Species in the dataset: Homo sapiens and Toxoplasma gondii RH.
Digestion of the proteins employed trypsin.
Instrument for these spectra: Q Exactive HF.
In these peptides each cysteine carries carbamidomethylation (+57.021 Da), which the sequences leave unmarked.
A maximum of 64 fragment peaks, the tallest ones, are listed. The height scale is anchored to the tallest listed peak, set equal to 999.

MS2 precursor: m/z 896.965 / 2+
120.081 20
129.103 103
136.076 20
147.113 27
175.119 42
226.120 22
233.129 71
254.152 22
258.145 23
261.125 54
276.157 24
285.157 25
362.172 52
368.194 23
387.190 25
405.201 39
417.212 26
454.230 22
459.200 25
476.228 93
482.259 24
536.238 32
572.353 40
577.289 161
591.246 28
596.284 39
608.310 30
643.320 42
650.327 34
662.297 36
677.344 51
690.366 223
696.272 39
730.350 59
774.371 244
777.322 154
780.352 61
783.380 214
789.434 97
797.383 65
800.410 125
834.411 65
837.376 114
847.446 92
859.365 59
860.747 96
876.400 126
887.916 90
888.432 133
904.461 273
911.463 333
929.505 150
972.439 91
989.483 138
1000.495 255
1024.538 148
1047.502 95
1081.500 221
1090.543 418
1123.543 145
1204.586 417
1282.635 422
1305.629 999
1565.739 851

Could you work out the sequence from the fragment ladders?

Precursor record: m/z 896.965 | charge 2+ | neutral mass 1791.915 Da.

y series, read from the C-terminus, starting from water plus a proton (19.018):
y1 147.113: +128.095 = K
y2 276.157: +129.044 = E
y3 405.201: +129.044 = E
y4 476.228: +71.027 = A
y5 577.289: +101.061 = T
y6 690.366: +113.077 = L/I
y7 789.434: +99.068 = V
y8 904.461: +115.027 = D
y9 1090.543: +186.082 = W
y10 1204.586: +114.043 = N
y11 1305.629: +101.043 = T
y13 1565.739: +260.110 = a gap that could be L/I + M(+15.99), or P + Y
Final y -> MH+: 227.18 = a gap that this step does not resolve

Result: [227.18 Da][260.110 Da]TNWDVLTAEEK, incomplete where a mass is shown. I and L are not distinguished.

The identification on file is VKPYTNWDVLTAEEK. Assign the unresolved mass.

227.18 Da is VK, whose residues add up to 227.163.
260.110 Da is PY, whose residues add up to 260.116.
Total: 1791.904 Da calculated, 1791.915 Da from the precursor.

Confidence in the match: high
Fragment annotation:
ion	m/z
y11	1305.629
y13	1565.739
y9	1090.543
y10	1204.586
y8	904.461
y13-H2O++	774.371
y6	690.366
y13++	783.380
y5	577.289
int(PYTNWD)	777.322
precursor-NH3++	888.432
y1-H2O	129.103
y7	789.434
y4	476.228
int(PY-CO)	233.129
int(PY)	261.125
int(PYT)	362.172
y3	405.201
int(PYTNW)	662.297
y1	147.113
y3-H2O	387.190
y4-NH3	459.200
y2	276.157
y2-H2O	258.145
Imm-Y	136.076